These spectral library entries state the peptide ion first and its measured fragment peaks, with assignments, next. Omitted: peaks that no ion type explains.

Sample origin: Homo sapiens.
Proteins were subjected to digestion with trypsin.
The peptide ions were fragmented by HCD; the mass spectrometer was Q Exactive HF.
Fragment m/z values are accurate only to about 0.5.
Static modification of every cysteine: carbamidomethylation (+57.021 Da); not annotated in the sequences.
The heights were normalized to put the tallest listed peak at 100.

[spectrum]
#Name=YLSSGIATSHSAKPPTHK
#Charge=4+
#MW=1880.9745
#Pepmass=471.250
mass I(rel) label
129.17 22 y1-H2O
136.06 100 Imm-Y
147.19 18 y1
249.18 54 a2
277.26 7 b2
284.28 7 y2
451.35 7 b4
482.34 9 y4
501.90 16 y9²⁺
536.44 13 y10-H2O²⁺ or y16³⁺
545.44 16 y10²⁺
579.31 37 y5
580.38 15 y5 M+1
595.82 14 y11²⁺
622.48 12 y12-H2O²⁺
631.49 41 y12²⁺
707.56 12 y6
716.53 8 y14²⁺
760.10 9 y15²⁺
865.50 13 y8
866.56 6 y8 M+1
Posterior probability: 0.99